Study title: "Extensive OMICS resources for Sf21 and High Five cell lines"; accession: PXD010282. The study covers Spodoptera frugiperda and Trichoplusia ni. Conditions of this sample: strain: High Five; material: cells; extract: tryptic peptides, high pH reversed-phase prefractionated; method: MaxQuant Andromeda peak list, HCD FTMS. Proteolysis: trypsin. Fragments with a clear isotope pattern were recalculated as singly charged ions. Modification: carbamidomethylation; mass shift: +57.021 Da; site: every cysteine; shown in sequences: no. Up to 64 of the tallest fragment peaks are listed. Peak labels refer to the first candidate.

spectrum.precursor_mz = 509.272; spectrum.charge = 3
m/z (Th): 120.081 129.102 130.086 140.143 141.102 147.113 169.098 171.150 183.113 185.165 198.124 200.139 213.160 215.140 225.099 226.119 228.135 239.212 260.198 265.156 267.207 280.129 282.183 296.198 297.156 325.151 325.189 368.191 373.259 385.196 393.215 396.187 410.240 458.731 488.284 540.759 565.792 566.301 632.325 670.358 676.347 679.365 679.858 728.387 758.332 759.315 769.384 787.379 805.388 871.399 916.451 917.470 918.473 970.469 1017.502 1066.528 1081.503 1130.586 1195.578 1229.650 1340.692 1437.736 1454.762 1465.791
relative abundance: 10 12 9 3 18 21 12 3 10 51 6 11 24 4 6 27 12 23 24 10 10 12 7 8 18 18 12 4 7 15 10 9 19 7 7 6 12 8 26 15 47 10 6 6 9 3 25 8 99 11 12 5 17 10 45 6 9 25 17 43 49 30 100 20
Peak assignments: y_12 (1454.762) | internal-VI-CO (185.165) | y_11-NH3 (1340.692) | y_8 (1017.502) | y_10 (1229.650) | y_12-NH3 (1437.736) | internal-PQ (226.119) | y_5 (632.325) | y_6 (769.384) | y_9 (1130.586) | y_2 (260.198) | internal-VI (213.160) | y_1 (147.113) | a_2 (141.102) | b_3 (297.156) | y_6++ (385.196) | y_11-H2O++ (670.358) | y_9++ (565.792) | internal-QV (228.135) | internal-PQV (325.189) | b_2 (169.098) | y_7 (916.451) | b_3-NH3 (280.129) | y_1-H2O (129.102) | internal-QV-CO (200.139) | y_11++ (679.365) | imm(F) (120.081) | y_1-NH3 (130.086) | y_7++ (458.731) | internal-PQ-CO (198.124) | internal-IT (215.140)
Candidate sequences:
1) APQVITFHNEEIK	99%
PTMs: none
Backbone bonds with an ion: 10 of 12
Measured neutral mass: 1524.794 Da